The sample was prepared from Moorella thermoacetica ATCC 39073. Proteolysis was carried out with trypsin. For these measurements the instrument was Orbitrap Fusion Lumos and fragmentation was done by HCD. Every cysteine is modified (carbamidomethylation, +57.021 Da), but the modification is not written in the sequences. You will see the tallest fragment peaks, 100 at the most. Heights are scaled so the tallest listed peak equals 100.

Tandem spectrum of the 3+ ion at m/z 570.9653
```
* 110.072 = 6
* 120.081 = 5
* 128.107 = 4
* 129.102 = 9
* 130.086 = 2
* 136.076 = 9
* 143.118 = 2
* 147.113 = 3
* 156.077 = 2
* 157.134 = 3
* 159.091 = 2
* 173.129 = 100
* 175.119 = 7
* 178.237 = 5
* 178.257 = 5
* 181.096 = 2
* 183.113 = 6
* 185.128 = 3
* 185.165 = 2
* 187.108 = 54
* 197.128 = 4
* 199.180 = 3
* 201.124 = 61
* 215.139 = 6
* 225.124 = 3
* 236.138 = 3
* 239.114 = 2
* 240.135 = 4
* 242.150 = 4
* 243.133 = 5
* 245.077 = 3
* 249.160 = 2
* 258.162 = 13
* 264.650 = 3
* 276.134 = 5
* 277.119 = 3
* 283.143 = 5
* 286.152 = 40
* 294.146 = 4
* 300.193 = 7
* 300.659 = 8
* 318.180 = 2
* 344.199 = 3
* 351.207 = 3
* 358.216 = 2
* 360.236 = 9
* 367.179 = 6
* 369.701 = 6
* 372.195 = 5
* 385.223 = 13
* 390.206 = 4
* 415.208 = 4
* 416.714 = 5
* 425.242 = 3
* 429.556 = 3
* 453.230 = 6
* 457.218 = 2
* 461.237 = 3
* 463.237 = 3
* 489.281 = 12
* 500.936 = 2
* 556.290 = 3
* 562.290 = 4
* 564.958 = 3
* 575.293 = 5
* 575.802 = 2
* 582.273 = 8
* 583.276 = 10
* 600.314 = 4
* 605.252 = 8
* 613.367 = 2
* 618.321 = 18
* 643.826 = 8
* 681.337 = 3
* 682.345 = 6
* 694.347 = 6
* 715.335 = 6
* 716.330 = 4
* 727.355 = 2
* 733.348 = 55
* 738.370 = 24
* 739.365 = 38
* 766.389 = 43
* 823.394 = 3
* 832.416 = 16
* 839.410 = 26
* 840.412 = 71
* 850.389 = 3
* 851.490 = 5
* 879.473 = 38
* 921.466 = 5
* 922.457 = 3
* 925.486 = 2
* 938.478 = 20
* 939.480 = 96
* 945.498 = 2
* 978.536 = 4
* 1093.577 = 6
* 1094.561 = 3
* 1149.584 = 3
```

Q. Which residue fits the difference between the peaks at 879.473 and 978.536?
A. Here the gap is 99.063, a match for valine (V) with its residue mass of 99.068.

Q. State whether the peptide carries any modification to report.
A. Yes. To report: cyclisation to pyroglutamate on the N-terminus.

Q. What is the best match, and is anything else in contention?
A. (pyro)-QVLTHGFLVDEEGRK, 99%

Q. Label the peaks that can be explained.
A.
147.113  y1+
360.236  y3+
489.281  y4+
618.321  y5+
733.348  y6+
367.179  y6++
832.416  y7+
416.714  y7++
945.498  y8+
1149.584  y10+
575.293  y10++
643.826  y11++
694.347  y12++
463.237  y12+++
425.242  b4+
562.290  b5+
766.389  b7+
879.473  b8+
978.536  b9+
1093.577  b10+
129.102  y1-H2O+
130.086  y1-NH3+
236.138  y4-H2O++
600.314  y5-H2O+
300.659  y5-H2O++
715.335  y6-H2O+
716.330  y6-NH3+
183.113  a2+
564.958  p-H2O+++
318.180  int(GFL)
110.072  immonium H
120.081  immonium F
Likely co-fragmented peptide: TVVTGVEMFR (2+, m/z 569.80): y1+ 175.119, b2+ 201.124, b3+ 300.193, y3+ 453.230, y4+ 582.273, y5+ 681.337, y7+ 839.410, y8+ 938.478